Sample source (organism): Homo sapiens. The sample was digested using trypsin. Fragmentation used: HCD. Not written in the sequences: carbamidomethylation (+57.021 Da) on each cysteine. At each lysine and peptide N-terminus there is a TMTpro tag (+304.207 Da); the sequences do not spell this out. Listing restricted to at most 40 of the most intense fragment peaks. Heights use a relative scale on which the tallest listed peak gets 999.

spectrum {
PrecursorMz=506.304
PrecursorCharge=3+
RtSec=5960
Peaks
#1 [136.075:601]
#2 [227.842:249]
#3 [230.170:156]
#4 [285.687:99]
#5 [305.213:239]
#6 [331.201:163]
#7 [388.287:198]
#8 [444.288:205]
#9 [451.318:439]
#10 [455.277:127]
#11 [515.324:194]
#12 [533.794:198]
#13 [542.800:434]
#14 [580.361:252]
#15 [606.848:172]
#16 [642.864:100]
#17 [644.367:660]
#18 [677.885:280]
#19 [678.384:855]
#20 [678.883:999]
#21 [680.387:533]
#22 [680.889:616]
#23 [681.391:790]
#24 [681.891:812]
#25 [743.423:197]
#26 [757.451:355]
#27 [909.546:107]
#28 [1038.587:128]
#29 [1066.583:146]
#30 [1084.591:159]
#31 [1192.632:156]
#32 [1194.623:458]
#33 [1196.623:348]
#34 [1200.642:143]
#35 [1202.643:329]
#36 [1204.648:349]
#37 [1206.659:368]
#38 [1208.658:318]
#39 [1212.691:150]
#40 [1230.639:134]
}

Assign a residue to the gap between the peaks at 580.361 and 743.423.
A difference of 163.062 is observed; it matches tyrosine (Y), residue mass 163.063.

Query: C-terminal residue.
K (lysine).

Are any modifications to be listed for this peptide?
None to report.

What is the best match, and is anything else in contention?
RAELYEK
Estimated probability: 0.99

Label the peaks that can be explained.
644.367 is b3-NH3, 136.075 is immonium Y, 451.318 is y1, 757.451 is b4-NH3, 580.361 is y2, 305.213 is intact tag, 533.794 is b6^2, 743.423 is y3, 515.324 is b2-NH3, 331.201 is b3^2, 1066.583 is b6, 1038.587 is a6